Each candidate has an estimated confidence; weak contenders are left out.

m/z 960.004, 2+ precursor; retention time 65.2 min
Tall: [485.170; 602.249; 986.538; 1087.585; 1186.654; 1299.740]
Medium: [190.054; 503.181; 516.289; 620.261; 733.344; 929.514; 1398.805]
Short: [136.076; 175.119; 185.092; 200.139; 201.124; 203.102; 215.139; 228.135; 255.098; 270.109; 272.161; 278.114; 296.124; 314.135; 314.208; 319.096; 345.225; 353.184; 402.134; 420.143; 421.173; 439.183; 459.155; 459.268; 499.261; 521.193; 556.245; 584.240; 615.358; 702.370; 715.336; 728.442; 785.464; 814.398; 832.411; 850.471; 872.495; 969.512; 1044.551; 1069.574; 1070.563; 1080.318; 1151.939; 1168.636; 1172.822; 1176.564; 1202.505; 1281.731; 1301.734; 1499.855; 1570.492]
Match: [Acetyl]-M[Oxidation]ETTVLVTGGSGLVGNGIR
Match probability: 99%
PTMs: acetylation on the N-terminus and oxidation on M1
Chemical formula: C80H139N23O29S
Calculated mass: 1917.9830 Da
Intensity explained: 85%
Measured neutral mass: 1917.993 Da
Order not fixed by the main ion series: G17-I18
Annotated peaks: y12 1087.585 | b5-H2O 602.249 | y11 986.538 | y13 1186.654 | y14 1299.740 | b4-H2O 503.181 | y10 929.514 | b1 190.054 | b6 733.344 | y5 516.289 | b5 620.261 | y15 1398.805 | y8 785.464 | y9 872.495 | b2 319.096 | y6 615.358 | y1 175.119 | b4 521.193 | b3 420.143 | b3-H2O 402.134 | y12-NH3 1070.563 | internal TT-H2O 185.092 | y14-H2O 1281.731 | y4 459.268 | b7 832.411 | y16 1499.855 | y7 728.442 | y13-H2O 1168.636 | y11-NH3 969.512 | internal TVL 314.208 | internal TT 203.102 | internal TV 201.124 | y5-NH3 499.261 | b2-CH4SO 255.098 | b7-H2O 814.398 | b6-H2O 715.336 | y3 345.225 | y12-H2O 1069.574

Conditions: Biological source: Schistosoma mansoni. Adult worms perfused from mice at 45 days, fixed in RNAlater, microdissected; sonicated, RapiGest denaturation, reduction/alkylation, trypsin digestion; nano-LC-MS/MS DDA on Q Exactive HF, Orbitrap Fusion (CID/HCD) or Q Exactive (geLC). Recorded for this sample: material: esophageal fragment; time: adult, 45 days after mouse infection. Digestion enzyme: trypsin.